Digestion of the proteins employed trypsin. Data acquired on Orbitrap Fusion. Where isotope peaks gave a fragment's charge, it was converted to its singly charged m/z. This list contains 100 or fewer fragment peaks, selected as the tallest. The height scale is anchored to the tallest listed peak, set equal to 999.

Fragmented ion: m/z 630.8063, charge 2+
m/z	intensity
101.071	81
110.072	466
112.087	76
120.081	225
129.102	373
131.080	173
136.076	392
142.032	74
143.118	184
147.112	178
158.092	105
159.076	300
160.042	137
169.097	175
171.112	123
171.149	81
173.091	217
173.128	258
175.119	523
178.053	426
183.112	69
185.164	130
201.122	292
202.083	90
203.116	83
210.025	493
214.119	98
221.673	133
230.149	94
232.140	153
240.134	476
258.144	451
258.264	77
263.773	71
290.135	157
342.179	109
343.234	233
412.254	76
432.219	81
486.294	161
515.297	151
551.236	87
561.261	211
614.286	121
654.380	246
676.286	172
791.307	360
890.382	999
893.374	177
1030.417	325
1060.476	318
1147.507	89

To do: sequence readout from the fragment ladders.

The neutral mass calculated from the precursor m/z 630.8063 and charge 2+ is 1259.598 Da.

y-ion series, C-terminus onward, starting at 19.018 (water plus a proton):
y1 175.119: +156.101 = R
y2 232.140: +57.021 = G
y4 432.219: +200.079 = a gap consistent with A + E
y5 561.261: +129.042 = E
y6 676.286: +115.025 = D
y7 791.307: +115.021 = D
y8 890.382: +99.075 = V
y10 1060.476: +170.094 = a gap consistent with A + V, or G + L/I
y11 1147.507: +87.031 = S
From the final y ion to the whole peptide (MH+): 113.10 = L/I

b series, N-terminal residue first, counted from a proton (1.007):
b2 201.122: +200.115 = a gap consistent with L/I + S, or T + V
b3 258.144: +57.022 = G

Across the two ladders, b 258.144 to the complement of y 890.382: 113.09 = L/I

From these steps alone: LSGLVDDE[200.079 Da]GR. Any L could be I.

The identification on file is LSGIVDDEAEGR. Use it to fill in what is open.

The gap of 200.079 is AE, calculated 200.080.
Its calculated mass is 1259.599 Da, and the precursor gives 1259.598.

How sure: secure, 99%
Assignments:
112.087 imm R-NH3
143.118 GI-CO internal
158.092 y1-NH3
171.112 GI internal
173.128 a2
175.119 y1
183.112 b2-H2O
201.122 b2
230.149 a3
232.140 y2
240.134 b3-H2O
258.144 b3
432.219 y4
561.261 y5
676.286 y6
791.307 y7
890.382 y8
1060.476 y10
1147.507 y11